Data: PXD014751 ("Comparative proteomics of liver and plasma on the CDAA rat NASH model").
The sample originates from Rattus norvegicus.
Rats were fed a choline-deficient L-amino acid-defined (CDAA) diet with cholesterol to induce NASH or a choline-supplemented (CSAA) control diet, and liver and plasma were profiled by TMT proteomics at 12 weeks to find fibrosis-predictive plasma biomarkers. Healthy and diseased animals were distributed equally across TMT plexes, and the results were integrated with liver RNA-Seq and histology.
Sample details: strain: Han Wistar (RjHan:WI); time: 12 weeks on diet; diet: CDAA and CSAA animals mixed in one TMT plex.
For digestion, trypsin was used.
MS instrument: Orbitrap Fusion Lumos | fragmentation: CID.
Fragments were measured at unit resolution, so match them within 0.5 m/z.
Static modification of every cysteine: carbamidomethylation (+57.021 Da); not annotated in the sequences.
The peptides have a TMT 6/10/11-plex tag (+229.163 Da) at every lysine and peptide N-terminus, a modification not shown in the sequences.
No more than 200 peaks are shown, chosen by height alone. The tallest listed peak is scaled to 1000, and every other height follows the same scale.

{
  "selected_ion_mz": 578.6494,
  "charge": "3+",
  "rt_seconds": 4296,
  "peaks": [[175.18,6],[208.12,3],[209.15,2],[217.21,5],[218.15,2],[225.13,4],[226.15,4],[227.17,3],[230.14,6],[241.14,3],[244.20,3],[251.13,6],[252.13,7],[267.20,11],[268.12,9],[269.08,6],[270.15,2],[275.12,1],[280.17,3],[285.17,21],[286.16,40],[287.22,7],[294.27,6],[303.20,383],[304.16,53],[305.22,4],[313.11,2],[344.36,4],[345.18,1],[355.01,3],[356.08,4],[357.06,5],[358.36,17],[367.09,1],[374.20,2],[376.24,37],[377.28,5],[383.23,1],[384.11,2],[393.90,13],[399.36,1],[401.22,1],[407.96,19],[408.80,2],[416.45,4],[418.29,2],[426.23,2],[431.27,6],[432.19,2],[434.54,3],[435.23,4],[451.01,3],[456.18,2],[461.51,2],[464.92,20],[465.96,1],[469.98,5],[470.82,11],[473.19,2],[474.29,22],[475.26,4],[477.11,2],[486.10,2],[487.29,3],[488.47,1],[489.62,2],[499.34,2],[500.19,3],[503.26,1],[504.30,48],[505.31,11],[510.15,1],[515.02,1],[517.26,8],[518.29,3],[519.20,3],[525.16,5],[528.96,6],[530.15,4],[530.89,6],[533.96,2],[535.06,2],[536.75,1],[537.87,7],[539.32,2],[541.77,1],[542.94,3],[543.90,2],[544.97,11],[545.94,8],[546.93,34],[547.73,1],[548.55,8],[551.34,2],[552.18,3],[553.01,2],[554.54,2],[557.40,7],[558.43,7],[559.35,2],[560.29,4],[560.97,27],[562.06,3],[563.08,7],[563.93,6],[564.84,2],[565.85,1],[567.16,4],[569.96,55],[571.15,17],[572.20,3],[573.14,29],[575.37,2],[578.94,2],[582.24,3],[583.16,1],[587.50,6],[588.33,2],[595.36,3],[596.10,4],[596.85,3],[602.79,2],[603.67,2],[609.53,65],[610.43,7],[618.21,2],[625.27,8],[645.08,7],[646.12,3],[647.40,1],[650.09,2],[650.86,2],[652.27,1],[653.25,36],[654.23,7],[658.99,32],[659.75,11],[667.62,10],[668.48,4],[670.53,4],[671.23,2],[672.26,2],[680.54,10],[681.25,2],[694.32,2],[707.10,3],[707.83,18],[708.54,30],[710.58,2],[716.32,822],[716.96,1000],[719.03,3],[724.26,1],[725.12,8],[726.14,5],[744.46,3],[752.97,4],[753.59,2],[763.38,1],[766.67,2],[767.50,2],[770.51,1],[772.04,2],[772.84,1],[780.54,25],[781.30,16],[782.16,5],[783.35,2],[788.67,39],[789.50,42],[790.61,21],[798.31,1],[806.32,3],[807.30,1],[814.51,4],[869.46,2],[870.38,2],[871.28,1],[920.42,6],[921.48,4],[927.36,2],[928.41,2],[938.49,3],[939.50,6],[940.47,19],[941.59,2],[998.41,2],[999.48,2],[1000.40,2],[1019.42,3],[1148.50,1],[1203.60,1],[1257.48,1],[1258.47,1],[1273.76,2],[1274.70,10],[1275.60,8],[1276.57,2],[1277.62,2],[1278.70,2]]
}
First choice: KQVNCEVDQR (99%)
Modified residues: only the fixed ones; Monoisotopic mass: 1732.9296 Da; Mass error: -1.9 ppm; Explained intensity: 39%; Cleavages seen: 5 of 9; Measured neutral mass: 1732.926 Da; Stretches of unproven order: K1-N4, C5-E6
Ion assignments:
- 285.17: y(2)-18
- 286.16: y(2)-17
- 303.20: y(2)
- 464.92: b(4)^2+
- 609.53: b(6)^2+
- 658.99: b(7)^2+
- 716.32: b(8)^2+
- 780.54: b(9)^2+